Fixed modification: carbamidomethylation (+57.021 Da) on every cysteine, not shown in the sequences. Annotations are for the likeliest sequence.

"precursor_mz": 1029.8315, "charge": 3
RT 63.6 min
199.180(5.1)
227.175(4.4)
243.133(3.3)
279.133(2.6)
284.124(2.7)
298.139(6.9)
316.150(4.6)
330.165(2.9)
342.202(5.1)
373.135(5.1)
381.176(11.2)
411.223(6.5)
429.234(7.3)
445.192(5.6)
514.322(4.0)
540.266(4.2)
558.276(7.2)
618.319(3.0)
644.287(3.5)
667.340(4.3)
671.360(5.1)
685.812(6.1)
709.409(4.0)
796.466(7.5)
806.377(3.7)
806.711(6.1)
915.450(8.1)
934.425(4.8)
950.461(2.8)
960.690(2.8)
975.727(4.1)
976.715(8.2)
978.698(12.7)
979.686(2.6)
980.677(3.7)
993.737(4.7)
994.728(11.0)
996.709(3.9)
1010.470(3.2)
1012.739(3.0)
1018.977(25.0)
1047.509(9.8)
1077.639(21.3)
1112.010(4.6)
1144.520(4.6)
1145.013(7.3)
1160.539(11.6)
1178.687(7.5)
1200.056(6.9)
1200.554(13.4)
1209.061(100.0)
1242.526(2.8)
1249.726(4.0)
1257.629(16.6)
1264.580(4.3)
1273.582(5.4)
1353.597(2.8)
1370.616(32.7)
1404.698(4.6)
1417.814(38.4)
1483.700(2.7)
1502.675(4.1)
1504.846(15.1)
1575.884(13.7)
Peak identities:
199.18 a2
227.18 b2
243.13 int(LE)
284.12 int(PGE)
298.14 int(DT[Dehydrated]V)
316.15 int(LDS)
330.17 int(SLE)
342.20 b3
381.18 int(EPPG)
411.22 b4-H2O
429.23 b4
445.19 int(DSLE)
618.32 y5
671.36 b6
685.81 y12²⁺
915.45 y8
1010.47 y19-NH3²⁺
1018.98 y19²⁺
1112.01 y21²⁺
1144.52 y10
1160.54 y22²⁺
1200.06 y23-H2O²⁺
1200.55 y23-NH3²⁺
1209.06 y23²⁺
1264.58 y24-H2O²⁺
1353.60 y12-NH3
1370.62 y12
1483.70 y13
Possible sequences:
#1 LLDSLEPPGEPGPSTNIPENDT[Dehydrated]VDGREEK, 0.25
#2 LLDSLEPPGEPGPSTNIPENDTVD[Dehydrated]GREEK, 0.15
#3 another sequence or form, 0.60
Measured neutral mass: 3086.473 Da

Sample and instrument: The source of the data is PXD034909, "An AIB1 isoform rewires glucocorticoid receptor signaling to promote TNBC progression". Sample origin: Homo sapiens. Sample conditions: strain: HEK-293T; material: cells; genotype: transient overexpression of murine AIB1 exon 5 skipped isoform (AIB1∆5); time: 24 h after transfection; treatment: pull-down with anti-AIB1 antibody; extract: AIB1 immunoprecipitate. The proteins were cleaved with trypsin. Mass spectrometer: Orbitrap Fusion Lumos. Fragmentation method: HCD.